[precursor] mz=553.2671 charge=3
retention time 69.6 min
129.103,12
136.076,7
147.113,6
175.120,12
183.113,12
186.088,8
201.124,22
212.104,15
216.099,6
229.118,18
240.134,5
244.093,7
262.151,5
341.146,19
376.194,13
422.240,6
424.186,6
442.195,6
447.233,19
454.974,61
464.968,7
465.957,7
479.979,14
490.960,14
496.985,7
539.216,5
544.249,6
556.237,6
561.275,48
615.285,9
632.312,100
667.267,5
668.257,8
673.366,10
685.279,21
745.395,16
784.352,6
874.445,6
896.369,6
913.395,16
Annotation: 632.312 y6, 561.275 y5, 201.124 a2, 685.279 int. PNETNE, 447.233 y4, 341.146 int. PNE, 229.118 b2, 913.395 b8, 745.395 y7, 212.104 int. PN, 376.194 y3, 175.120 y1, 615.285 y6-NH3, 186.088 int. AN, 244.093 int. NE, 784.352 b7, 556.237 int. PNETN, 544.249 y5-NH3, 874.445 y8, 442.195 int. PNET, 216.099 int. TN, 896.369 b8-NH3, 262.151 y2
Top candidate: LDPNETNEIANANSR
P(correct): 99%
Chemical formula: C66H108N22O28 | Monoisotopic mass: 1656.7703 Da | Share of listed intensity explained: 67% | Species: Homo sapiens | Neutral mass: 1656.779 Da | Order taken from the database: L1-D2, P3-N7

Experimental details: The sample is from Homo sapiens. Fragmented using HCD.